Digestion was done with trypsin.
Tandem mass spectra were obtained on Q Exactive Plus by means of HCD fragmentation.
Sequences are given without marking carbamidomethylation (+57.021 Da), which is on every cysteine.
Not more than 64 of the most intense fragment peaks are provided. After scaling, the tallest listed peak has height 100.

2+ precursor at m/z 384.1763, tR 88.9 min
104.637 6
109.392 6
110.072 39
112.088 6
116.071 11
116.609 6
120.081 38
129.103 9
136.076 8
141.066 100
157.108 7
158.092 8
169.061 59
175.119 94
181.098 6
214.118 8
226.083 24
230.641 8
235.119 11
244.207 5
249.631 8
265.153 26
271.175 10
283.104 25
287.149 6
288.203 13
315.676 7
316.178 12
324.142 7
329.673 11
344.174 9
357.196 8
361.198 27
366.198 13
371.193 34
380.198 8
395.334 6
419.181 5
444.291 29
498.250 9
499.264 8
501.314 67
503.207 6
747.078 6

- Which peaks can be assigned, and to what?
  immonium R-NH3 112.088, y1-H2O 157.108, y1-NH3 158.092, b2-H3PO4 169.061, y1 175.119, int(GGV) 214.118, b3-H3PO4 226.083, y2-NH3 271.175, b4-H3PO4 283.104, y2 288.203, y4 444.291, y5 501.314

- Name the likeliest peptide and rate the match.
  (ac)-S(ph)GGGVIR (very strong)

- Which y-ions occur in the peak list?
  y1, y2, y4 and y5.

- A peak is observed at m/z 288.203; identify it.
  That's y2 at m/z 288.203, in other words the last 2 residues (IR), charge 1+.